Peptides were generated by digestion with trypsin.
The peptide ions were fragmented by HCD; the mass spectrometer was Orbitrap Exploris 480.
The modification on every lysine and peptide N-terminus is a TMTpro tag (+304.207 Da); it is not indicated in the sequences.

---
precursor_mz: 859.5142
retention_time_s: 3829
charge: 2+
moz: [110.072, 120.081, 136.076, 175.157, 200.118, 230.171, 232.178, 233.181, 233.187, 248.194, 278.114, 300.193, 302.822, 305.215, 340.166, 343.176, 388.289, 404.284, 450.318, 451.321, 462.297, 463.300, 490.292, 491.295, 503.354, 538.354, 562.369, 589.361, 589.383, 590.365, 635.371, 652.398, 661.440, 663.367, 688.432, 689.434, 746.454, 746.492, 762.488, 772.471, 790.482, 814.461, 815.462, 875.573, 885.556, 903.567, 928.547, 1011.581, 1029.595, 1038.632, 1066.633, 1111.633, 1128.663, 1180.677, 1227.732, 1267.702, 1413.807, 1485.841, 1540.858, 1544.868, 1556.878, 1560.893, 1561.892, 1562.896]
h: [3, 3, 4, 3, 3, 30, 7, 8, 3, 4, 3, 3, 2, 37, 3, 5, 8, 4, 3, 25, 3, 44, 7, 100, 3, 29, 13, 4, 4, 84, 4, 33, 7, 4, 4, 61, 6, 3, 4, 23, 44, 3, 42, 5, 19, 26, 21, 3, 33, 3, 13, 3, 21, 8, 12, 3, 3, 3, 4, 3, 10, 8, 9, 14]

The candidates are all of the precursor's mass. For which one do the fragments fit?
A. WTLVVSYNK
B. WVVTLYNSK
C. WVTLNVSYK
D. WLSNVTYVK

Choice B (WVVTLYNSK). The counts of b and y ions that match are 6 for A, 16 for B, 6 for C and 4 for D.

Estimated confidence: 99%
What each peak is: 451.32 [y1]; 538.35 [y2]; 652.40 [y3]; 815.46 [y4]; 928.55 [y5]; 1029.60 [y6]; 1128.66 [y7]; 1227.73 [y8]; 491.30 [b1]; 590.37 [b2]; 689.43 [b3]; 790.48 [b4]; 903.57 [b5]; 1066.63 [b6]; 1180.68 [b7]; 1267.70 [b8]; 635.37 [y3-NH3]; 1011.58 [y6-H2O]; 1111.63 [y7-NH3]; 772.47 [b4-H2O]; 885.56 [b5-H2O]; 463.30 [a1]; 562.37 [a2]; 661.44 [a3]; 762.49 [a4]; 875.57 [a5]; 1038.63 [a6]; 278.11 [YN internal]; 300.19 [VVT internal]; 136.08 [immonium Y]; 305.22 [whole tag]